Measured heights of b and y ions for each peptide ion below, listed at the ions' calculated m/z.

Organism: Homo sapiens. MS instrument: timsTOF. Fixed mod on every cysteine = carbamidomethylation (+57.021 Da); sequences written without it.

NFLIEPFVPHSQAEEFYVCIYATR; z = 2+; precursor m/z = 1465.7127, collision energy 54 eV
623.35 98 y5
861.45 87 b7
960.52 100 b8
1194.63 68 b10
1321.62 64 y10

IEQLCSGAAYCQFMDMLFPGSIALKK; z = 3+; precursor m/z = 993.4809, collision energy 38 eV
275.21 76 y2
371.19 85 b3
484.28 100 b4
602.86 57 y11^2
644.31 68 b5
660.37 43 y12^2
725.89 40 y13^2
731.34 38 b6
788.36 41 b7
799.43 90 y14^2
813.52 42 y8
859.40 19 b8
930.43 32 b9
960.59 29 y9
1025.00 59 y17^2
1060.52 49 y18^2
1073.67 36 y10
1096.04 33 y19^2
1124.55 50 y20^2
1168.07 57 y21^2
1248.08 70 y22^2
1253.53 27 b11
1304.63 40 y23^2
1368.65 32 y24^2
1381.59 42 b12
1416.67 25 b25^2
1450.78 25 y13

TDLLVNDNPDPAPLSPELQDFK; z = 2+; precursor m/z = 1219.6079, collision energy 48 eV
409.21 45 y3
443.25 62 b4
542.32 72 b5
650.35 28 y5
656.36 98 b6
771.39 75 b7
876.45 45 y7
885.43 100 b8
963.48 37 y8
982.48 31 b9
1097.51 32 b10
1456.73 29 y13
1553.78 79 y14

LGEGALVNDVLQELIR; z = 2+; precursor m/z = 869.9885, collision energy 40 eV
357.18 39 b4
401.29 53 y3
428.21 100 b5
530.33 50 y4
541.30 60 b6
640.37 27 b7
658.39 43 y5
754.41 45 b8
771.47 67 y6
869.44 23 b9
870.54 13 y7
968.50 20 b10
985.57 41 y8
1081.59 13 b11
1099.61 54 y9
1198.68 45 y10
1311.76 57 y11
1451.77 38 b14

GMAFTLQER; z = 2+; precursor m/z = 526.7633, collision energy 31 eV
189.07 14 b2
260.11 18 b3
304.16 16 y2
407.17 13 b4
432.22 22 y3
545.30 81 y4
646.35 100 y5
749.37 8 b7
793.42 39 y6
864.46 80 y7

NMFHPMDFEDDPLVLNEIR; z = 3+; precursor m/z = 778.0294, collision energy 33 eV
246.09 12 b2
288.20 14 y2
322.69 14 y5^2
372.22 14 y6^2
393.16 6 b3
417.25 15 y3
437.17 13 b7^2
477.29 82 y8^2
510.71 9 b8^2
530.22 7 b4
531.29 87 y4
534.81 17 y9^2
575.23 17 b9^2
592.32 7 y10^2
627.27 4 b5
632.74 15 b10^2
644.37 100 y5
656.84 8 y11^2
690.26 17 b11^2
738.78 58 b12^2
743.44 98 y6
758.31 9 b6
787.89 6 y13^2
795.32 22 b13^2
844.86 21 b14^2
856.53 23 y7
873.34 11 b7
901.40 12 b15^2
901.94 11 y15^2
953.58 22 y8
958.42 6 b16^2
1020.41 15 b8
1022.94 11 b17^2
1044.00 10 y17^2
1068.60 20 y9
1149.45 9 b9
1183.63 8 y10
1264.48 3 b10
1312.67 5 y11
1379.50 10 b11
1589.64 3 b13

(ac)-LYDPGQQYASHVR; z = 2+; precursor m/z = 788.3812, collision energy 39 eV
411.25 36 y3
434.19 100 b3
498.28 36 y4
569.32 46 y5
588.27 49 b5
732.38 71 y6
860.44 29 y7
1142.57 16 y10
1165.52 35 b10
1257.60 34 y11

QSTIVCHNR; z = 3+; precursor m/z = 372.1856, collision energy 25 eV
289.16 27 y2
317.15 50 b3
343.16 43 y5^2
426.22 36 y3
450.23 66 y7^2
586.25 100 y4
685.32 57 y5
798.40 61 y6
899.45 37 y7